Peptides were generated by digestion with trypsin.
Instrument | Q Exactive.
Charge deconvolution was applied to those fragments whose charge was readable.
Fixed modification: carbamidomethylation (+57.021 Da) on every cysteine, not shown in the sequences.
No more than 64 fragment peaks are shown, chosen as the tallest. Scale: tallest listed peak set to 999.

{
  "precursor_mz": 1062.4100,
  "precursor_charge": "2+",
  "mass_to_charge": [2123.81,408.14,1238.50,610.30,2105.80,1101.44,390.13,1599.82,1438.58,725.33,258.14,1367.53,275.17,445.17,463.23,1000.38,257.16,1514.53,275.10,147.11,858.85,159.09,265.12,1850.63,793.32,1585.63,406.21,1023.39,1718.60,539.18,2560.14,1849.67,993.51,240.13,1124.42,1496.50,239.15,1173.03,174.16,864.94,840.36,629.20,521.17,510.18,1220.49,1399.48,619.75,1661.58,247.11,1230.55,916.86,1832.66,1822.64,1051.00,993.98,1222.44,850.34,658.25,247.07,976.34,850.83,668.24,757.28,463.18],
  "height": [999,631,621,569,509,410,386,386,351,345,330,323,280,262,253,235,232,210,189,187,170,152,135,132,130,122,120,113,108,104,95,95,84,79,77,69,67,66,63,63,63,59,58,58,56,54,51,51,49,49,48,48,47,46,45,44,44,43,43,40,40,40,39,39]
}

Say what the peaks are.
y(1) = 147.11, y(2) = 275.17, y(3) = 406.21, y(4) = 463.23, y(5) = 610.30, y(6) = 725.33, y(7) = 840.36, y(8) = 1000.38, y(9) = 1101.44, y(10) = 1238.50, y(10)++ = 619.75, y(11) = 1367.53, y(12) = 1438.58, y(13) = 1585.63, y(13)++ = 793.32, y(14)++ = 858.85, b(3) = 408.14, b(4) = 539.18, b(6) = 757.28, b(8) = 1023.39, b(9) = 1124.42, b(11) = 1399.48, b(12) = 1514.53, b(13) = 1661.58, b(14) = 1718.60, b(15) = 1849.67, y(2)-H2O = 257.16, y(2)-NH3 = 258.14, y(10)-H2O = 1220.49, y(14)-NH3++ = 850.34, b(2)-H2O = 275.10, b(3)-H2O = 390.13, b(4)-H2O = 521.17, b(5)-H2O = 668.24, b(12)-H2O = 1496.50, a(2) = 265.12, p = 2123.81, internal-DM = 247.07

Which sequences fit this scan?
EYDMFAEHTCN[Deamidated]DFGMQK (very high, 99%)